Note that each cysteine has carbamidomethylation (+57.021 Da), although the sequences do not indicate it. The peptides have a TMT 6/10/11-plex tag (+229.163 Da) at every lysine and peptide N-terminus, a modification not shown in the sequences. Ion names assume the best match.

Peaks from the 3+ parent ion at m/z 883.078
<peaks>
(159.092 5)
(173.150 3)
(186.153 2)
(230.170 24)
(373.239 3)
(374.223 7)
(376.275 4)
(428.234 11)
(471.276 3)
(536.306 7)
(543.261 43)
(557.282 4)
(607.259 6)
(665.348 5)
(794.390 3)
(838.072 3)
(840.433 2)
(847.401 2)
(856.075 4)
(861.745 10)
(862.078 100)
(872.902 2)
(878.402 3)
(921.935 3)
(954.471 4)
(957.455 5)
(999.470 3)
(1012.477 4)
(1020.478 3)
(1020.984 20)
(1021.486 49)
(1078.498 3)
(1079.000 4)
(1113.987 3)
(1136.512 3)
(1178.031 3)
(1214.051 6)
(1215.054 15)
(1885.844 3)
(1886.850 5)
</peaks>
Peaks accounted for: 376.275 y(1); 536.306 y(2); 665.348 y(3); 794.390 y(4); 957.455 y(5); 557.282 y(6)^2+; 921.935 y(12)^2+; 1020.984 y(14)^2+; 1078.498 y(15)^2+; 607.259 b(3); 1012.477 y(14)-17^2+; 428.234 b(2)-64; 543.261 b(3)-64; 840.433 b(6)-64; 954.471 b(7)-64; 861.745 p-64^3+; 159.092 imm. W; 230.170 tag ion; 1079.000 y(15)^2+ iso1
Plausible peptides:
  M[+15.9949]DDPTVNWSNERYEECK: 0.99
Molecular formula: C106[13C]8H173N27[15N]2O39S2
Explained intensity: 42%
Cleavages seen: 9 of 16
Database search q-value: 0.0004
Organism: Rattus norvegicus
Stretches of unproven order: M1-D2, P4-T5, V6-E11

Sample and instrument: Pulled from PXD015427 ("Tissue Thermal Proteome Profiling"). The sample was taken from Rattus norvegicus. Heated tissue or blood lysates processed with modified SP3, trypsin digestion, TMT10 labelling; shotgun LC-MS/MS on Q Exactive and Orbitrap Fusion Lumos. Cleavage enzyme: trypsin. MS/MS fragmentation: HCD.